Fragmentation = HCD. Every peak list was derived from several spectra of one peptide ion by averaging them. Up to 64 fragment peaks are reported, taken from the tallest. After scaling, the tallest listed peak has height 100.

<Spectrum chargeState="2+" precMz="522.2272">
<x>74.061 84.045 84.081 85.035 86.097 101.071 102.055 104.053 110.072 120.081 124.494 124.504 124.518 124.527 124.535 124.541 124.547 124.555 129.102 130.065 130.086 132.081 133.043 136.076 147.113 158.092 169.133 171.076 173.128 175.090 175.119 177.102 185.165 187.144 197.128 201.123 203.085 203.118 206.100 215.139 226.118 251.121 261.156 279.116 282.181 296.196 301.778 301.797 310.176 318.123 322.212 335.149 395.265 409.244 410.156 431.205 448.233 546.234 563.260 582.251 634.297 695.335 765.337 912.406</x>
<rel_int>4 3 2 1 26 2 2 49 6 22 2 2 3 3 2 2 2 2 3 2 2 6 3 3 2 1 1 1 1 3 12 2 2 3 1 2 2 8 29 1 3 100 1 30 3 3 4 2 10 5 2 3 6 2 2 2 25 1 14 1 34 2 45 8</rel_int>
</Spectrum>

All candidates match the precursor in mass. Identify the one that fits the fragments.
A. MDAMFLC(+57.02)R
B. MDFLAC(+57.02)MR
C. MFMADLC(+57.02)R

Answer: C
In terms of matched b and y ions, the counts are 5 for A, 2 for B and 9 for C.

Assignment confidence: confident
What each peak is:
86.097 → L/I immonium
104.053 → M immonium
120.081 → F immonium
133.043 → C(cam) immonium
158.092 → y1-NH3
175.090 → int(MA-CO)
175.119 → y1
203.085 → int(MA)
251.121 → a2
279.116 → b2
318.123 → y2-NH3
335.149 → y2
410.156 → b3
431.205 → y3-NH3
448.233 → y3
546.234 → y4-NH3
563.260 → y4
634.297 → y5
765.337 → y6
912.406 → y7